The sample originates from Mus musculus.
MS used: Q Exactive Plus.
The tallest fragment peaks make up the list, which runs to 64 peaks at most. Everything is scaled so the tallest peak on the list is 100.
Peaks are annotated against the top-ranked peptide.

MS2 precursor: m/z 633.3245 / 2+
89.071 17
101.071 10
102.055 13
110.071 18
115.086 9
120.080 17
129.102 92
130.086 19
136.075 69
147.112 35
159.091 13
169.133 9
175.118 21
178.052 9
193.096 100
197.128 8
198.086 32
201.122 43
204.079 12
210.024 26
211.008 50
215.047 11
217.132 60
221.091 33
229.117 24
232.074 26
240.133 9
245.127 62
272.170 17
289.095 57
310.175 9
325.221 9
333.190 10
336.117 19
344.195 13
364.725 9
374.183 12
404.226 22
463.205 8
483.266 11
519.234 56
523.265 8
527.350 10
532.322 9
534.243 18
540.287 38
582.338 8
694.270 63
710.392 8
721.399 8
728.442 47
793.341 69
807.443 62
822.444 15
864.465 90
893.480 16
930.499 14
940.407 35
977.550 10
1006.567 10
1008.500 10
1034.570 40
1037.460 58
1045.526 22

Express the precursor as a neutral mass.
The expression (m/z − 1.00728) × 2 evaluates to 1264.634 Da.

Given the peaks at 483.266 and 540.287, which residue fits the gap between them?
It works out to 57.021, which fits glycine (G) (residue mass 57.021).

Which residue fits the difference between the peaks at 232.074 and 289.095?
Subtraction gives 57.021, which matches the residue mass of glycine (G) (57.021).

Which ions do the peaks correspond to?
175.12 = y1 +R, 272.17 = y2 +P, 483.27 = y4 +PN, 540.29 = y5 +G, 710.39 = y7 +GL, 807.44 = y8 +P, 404.23 = y8²⁺, 864.47 = y9 +G, 977.55 = y10 +L, 1034.57 = y11 +G, 232.07 = b2 +AC[+57.0215], 289.10 = b3 +G, 523.27 = y5-NH3, 204.08 = a2

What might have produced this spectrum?
AC[+57.0215]GLGPGLGPNPR
Probability: 99%
Also possible: none

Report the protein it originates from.
Decreased expression in renal and prostate cancer protein (Derpc, P0CG14), residues 231 to 243.

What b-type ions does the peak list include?
b2 and b3.

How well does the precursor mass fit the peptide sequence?
The expected m/z is 633.3246, making the error -0.2 ppm.

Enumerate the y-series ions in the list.
y1, y2, y4, y5, y7, y8, y9, y10 and y11.